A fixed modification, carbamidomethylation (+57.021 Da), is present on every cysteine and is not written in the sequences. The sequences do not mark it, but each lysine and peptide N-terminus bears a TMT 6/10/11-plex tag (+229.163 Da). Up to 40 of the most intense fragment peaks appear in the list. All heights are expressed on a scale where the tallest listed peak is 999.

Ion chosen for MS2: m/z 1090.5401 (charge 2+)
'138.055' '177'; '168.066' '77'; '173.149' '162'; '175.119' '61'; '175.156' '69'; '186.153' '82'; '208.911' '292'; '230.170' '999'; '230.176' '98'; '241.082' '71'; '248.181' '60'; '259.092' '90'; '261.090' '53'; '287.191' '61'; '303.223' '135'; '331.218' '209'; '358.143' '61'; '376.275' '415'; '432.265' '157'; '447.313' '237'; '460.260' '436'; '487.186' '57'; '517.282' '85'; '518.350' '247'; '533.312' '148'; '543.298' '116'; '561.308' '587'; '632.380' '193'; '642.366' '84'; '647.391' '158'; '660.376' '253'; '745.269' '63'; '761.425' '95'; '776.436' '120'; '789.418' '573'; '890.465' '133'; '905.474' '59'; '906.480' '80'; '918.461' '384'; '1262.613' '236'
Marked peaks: tag ion (230.170), b3 (561.308), b5 (789.418), b2 (460.260), y1 (376.275), b6 (918.461), b4 (660.376), y3 (518.350), y2 (447.313), y9 (1262.613), b1 (331.218), a4 (632.380), y4 (647.391), a2 (432.265), a3 (533.312), a1 (303.223), a6 (890.465), y5 (776.436), b3-H2O (543.298), a5 (761.425), internal EE (259.092), b4-H2O (642.366), internal EE-H2O (241.082), internal PMEEEE (745.269), internal EPM (358.143), y6 (905.474), internal EEPM (487.186), internal ME (261.090)
Rank 1: TETVEEPMEEEEAAK
P(correct): 0.99
Close rivals: none close
Elemental formula: C86[13C]8H152N18[15N]2O36S | Monoisotopic mass: 2179.0608 Da | Mass error: +2.2 ppm | Explained intensity: 83% | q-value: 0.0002 | From protein: Endoplasmin (HSP90B1, P14625) | Position in protein: 286-300 | Order taken from the database: P7-E9

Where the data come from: The sample was taken from Homo sapiens. Sample conditions: run type: fraction series; material: cells; fraction: 1. The proteins had been digested by trypsin. Fragment spectra were generated by HCD and measured on Q Exactive HF.